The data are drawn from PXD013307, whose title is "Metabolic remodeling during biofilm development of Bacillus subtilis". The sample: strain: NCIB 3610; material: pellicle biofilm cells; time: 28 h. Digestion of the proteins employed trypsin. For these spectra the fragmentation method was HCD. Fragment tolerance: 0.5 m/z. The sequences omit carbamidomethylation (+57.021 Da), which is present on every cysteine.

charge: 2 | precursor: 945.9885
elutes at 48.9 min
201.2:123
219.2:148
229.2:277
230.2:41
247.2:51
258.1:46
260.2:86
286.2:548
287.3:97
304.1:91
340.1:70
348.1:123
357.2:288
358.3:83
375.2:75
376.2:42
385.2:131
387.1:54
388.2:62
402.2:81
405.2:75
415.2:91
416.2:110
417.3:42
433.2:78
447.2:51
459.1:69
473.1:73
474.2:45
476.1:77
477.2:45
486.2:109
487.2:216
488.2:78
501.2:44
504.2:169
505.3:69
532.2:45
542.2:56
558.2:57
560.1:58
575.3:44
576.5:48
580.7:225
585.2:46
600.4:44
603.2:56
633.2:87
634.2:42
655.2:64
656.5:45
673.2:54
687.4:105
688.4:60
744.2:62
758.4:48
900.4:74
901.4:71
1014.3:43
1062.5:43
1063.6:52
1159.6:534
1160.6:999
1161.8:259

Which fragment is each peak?
  201.2 a2
  229.2 b2
  258.1 a3
  260.2 y2
  286.2 b3
  357.2 a4
  385.2 b4
  416.2 y4
  417.3 y4 isotope
  487.2 y5
  488.2 y5 isotope
  504.2 a5
  532.2 b5
  575.3 a6
  580.7 y12 2+
  585.2 b6-H2O
  600.4 y6
  603.2 b6
  687.4 y7
  688.4 y7 isotope
  758.4 y8
  1062.5 y11
  1159.6 y12

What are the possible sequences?
- VEGVFAEPGSCASIAGVLK [99%]

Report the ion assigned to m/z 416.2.
The annotation at m/z 416.2 is y4, which stands for the last 4 residues (GVLK), charge 1+.